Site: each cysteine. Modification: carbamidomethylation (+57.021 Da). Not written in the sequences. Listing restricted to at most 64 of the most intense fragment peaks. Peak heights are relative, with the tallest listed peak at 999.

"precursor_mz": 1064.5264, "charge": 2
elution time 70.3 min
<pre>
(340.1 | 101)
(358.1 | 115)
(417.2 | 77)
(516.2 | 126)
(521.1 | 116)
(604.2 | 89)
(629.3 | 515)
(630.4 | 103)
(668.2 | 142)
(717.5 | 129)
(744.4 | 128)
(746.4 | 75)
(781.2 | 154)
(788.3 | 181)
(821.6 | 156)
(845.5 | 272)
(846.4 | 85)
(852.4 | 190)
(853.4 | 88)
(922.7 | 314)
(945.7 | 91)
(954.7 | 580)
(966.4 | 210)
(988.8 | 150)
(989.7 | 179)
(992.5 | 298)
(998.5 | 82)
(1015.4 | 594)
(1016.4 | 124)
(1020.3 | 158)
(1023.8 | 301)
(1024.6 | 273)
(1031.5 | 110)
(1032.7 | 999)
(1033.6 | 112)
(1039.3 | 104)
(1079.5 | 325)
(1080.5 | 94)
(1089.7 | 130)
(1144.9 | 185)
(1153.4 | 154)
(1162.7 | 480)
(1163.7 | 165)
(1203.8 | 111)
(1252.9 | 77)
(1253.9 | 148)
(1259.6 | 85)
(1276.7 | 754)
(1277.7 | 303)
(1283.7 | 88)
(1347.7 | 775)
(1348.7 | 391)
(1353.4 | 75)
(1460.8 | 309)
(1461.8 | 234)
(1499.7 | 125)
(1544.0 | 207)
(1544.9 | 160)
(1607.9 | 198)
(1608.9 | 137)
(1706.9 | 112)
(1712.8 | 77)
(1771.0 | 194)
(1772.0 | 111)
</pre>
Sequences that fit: {"GYHYM[Oxidation]LANLGFTDIVLER": "99%"}
Elemental formula: C97H146N24O28S
Precursor error: -3.6 ppm
Bond coverage: 14 of 17
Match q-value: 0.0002
Protein match: Glutamate receptor 3 (Gria3, Q9Z2W9)
Position in protein: 236-253
Measured neutral mass: 2127.038 Da
Fragment ions: b3-H2O+ 340.1 | b3+ 358.1 | y3+ 417.2 | y4+ 516.2 | b4+ 521.1 | y5+ 629.3 | y5+ M+1 630.4 | b5+ 668.2 | y6+ 744.4 | b6+ 781.2 | y7+ 845.5 | y7+ M+1 846.4 | b7+ 852.4 | b7+ M+1 853.4 | y16++ 954.7 | b8+ 966.4 | y8+ 992.5 | y9-H2O+ 1031.5 | b9+ 1079.5 | b9+ M+1 1080.5 | y10+ 1162.7 | y10+ M+1 1163.7 | y11-NH3+ 1259.6 | y11+ 1276.7 | y11+ M+1 1277.7 | b11+ 1283.7 | y12+ 1347.7 | y12+ M+1 1348.7 | y13+ 1460.8 | y13+ M+1 1461.8 | b13+ 1499.7 | y14+ 1607.9 | y14+ M+1 1608.9 | y15+ 1771.0 | y15+ M+1 1772.0

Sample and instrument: Species listed for the study: Mus musculus and Rattus norvegicus. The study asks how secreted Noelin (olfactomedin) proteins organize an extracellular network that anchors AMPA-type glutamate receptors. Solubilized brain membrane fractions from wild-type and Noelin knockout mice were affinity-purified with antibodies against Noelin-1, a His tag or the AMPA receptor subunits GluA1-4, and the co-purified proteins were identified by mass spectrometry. Recorded for this sample: method: Orbitrap Elite, nanoLC-MS/MS, CID top-10, positive; genotype: wild type; treatment: affinity purification with anti-GluA1-4 antibody mix. The proteins were cleaved with trypsin. The experiment used CID for fragmentation. MS2 resolution: low (0.5 m/z tolerance).